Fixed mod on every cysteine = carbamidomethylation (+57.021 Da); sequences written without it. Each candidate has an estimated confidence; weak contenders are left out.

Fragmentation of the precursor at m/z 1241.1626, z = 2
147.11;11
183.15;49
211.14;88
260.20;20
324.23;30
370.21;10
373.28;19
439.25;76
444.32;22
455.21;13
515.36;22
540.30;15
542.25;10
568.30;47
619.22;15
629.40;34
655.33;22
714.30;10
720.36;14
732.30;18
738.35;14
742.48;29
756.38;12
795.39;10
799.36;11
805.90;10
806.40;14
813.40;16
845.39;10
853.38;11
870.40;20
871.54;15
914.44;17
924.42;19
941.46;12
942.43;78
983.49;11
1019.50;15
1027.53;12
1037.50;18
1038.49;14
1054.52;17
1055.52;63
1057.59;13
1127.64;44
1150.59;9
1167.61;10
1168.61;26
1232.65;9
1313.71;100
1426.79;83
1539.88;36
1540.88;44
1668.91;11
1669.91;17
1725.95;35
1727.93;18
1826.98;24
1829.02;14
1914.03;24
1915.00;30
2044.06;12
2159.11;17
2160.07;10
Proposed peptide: PLIDESTGEIIADANAELNAAIIK
Confidence: almost certain
Error: +3.9 ppm
Bonds covered: 19 of 23
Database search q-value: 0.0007
Protein: DNA-directed RNA polymerase subunit beta (rpoB, Q6MJ09)
Position in protein: 320-343
Protein's organism: Bdellovibrio bacteriovorus
Order not shown by the fragments: P1-L2, A12-D13, A14-A16
Peak assignments: y1 (147.11) | a2 (183.15) | b2 (211.14) | y2 (260.20) | b3 (324.23) | int. LNAA (370.21) | y3 (373.28) | b4 (439.25) | y4 (444.32) | y5 (515.36) | a5 (540.30) | b5 (568.30) | y6 (629.40) | b6 (655.33) | y7 (742.48) | b7 (756.38) | b8-H2O (795.39) | b8 (813.40) | y8 (871.54) | b9-H2O (924.42) | b9 (942.43) | a10 (1027.53) | b10-H2O (1037.50) | b10 (1055.52) | y11 (1127.64) | b11-H2O (1150.59) | b11 (1168.61) | parent-NH3^2 (1232.65) | y13 (1313.71) | y14 (1426.79) | y15 (1539.88) | y15 13C (1540.88) | y16 (1668.91) | y16 13C (1669.91) | y17 (1725.95) | y18 (1826.98) | y19 (1914.03)

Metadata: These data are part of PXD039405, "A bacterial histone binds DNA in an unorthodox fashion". Digested with trypsin. Fragmentation used: HCD.